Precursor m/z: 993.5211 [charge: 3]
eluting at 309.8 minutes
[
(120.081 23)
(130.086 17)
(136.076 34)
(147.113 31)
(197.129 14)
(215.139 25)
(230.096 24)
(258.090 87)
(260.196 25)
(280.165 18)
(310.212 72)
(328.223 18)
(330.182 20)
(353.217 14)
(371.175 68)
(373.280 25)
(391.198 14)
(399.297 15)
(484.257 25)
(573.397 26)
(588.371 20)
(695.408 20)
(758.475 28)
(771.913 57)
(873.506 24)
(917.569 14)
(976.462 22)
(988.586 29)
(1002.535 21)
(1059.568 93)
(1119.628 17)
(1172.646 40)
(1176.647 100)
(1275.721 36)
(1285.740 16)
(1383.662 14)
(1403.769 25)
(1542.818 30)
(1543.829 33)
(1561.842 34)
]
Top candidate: GLYGIDEEVFLSIPC(+57.02)ILGEN(+0.98)GITNLIK, 0.99
Modified residues: carbamidomethylation on C15 and deamidation on N20; Molecular formula: C135H216N30O43S; Theoretical neutral mass: 2977.5358 Da; Mass error: +1.9 ppm; Intensity explained: 61%; Bonds covered: 12 of 26; Protein match: L-lactate dehydrogenase A-like 6B (LDHAL6B, Q9BYZ2); Measured neutral mass: 2977.541 Da
Annotated peaks:
[
(120.081 23) = imm F
(130.086 17) = y1-NH3
(136.076 34) = imm Y
(147.113 31) = y1
(197.129 14) = int(IT-H2O)
(215.139 25) = int(IT)
(230.096 24) = int(PC(+57.02)-CO)
(258.090 87) = int(PC(+57.02))
(260.196 25) = y2
(280.165 18) = unassigned
(310.212 72) = unassigned
(328.223 18) = unassigned
(330.182 20) = unassigned
(353.217 14) = unassigned
(371.175 68) = int(IPC(+57.02))
(373.280 25) = y3
(391.198 14) = b4
(399.297 15) = unassigned
(484.257 25) = int(IPC(+57.02)I)
(573.397 26) = unassigned
(588.371 20) = y5
(695.408 20) = unassigned
(758.475 28) = y7
(771.913 57) = y14++
(873.506 24) = y8
(917.569 14) = unassigned
(976.462 22) = b9
(988.586 29) = unassigned
(1002.535 21) = unassigned
(1059.568 93) = y10
(1119.628 17) = unassigned
(1172.646 40) = y11
(1176.647 100) = unassigned
(1275.721 36) = unassigned
(1285.740 16) = y12
(1383.662 14) = unassigned
(1403.769 25) = unassigned
(1542.818 30) = y14
(1543.829 33) = y14 13C
(1561.842 34) = unassigned
]

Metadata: The biological source of the sample is Homo sapiens. Conditions of this sample: material: ejaculated spermatozoa. The digesting enzyme was trypsin. Frag. method: HCD.